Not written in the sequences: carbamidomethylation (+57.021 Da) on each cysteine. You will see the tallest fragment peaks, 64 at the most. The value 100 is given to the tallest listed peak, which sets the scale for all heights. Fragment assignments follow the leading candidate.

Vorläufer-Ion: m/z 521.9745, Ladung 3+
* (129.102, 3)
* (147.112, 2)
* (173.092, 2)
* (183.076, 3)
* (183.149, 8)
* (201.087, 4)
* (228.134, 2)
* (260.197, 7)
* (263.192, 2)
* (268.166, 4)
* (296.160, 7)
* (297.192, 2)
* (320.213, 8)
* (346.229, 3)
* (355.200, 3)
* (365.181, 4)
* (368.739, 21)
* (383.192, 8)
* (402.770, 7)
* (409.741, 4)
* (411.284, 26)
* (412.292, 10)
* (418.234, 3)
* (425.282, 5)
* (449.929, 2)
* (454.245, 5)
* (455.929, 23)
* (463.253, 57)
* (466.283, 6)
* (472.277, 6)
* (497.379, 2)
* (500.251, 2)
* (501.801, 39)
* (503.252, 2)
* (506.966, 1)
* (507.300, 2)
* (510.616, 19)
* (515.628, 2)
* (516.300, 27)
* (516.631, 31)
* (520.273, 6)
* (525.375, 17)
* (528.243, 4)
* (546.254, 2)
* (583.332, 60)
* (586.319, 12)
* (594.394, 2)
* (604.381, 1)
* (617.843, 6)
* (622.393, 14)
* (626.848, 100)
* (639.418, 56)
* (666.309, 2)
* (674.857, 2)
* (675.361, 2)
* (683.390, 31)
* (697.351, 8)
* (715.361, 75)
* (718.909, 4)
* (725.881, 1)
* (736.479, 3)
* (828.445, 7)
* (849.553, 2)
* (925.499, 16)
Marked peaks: 129.102 -> y_1-H2O | 147.112 -> y_1 | 228.134 -> int(LN) | 260.197 -> y_2 | 263.192 -> b_5++ | 320.213 -> b_6++ | 368.739 -> b_7++ | 412.292 -> b_4 | 425.282 -> b_8++ | 454.245 -> y_8-H2O++ | 463.253 -> y_8++ | 472.277 -> y_4 | 497.379 -> a_5 | 516.300 -> precursor-NH3+++ | 516.631 -> precursor-NH3+++ iso1 | 520.273 -> y_9++ | 525.375 -> b_5 | 586.319 -> y_5 | 622.393 -> b_6-NH3 | 639.418 -> b_6 | 666.309 -> int(PIENPD) | 697.351 -> y_6-H2O | 715.361 -> y_6 | 828.445 -> y_7 | 849.553 -> b_8 | 925.499 -> y_8
Best candidate: KVALLNPIENPDLK
Conf.: 99%
Modifications: none
Chemical formula: C71H122N18O21
Calculated monoisotopic mass: 1562.9032 Da
Bond coverage: 9 of 13

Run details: Conditions of this sample: run type: standard. Precursor fragmentation: HCD. Origin: chemical peptide synthesis.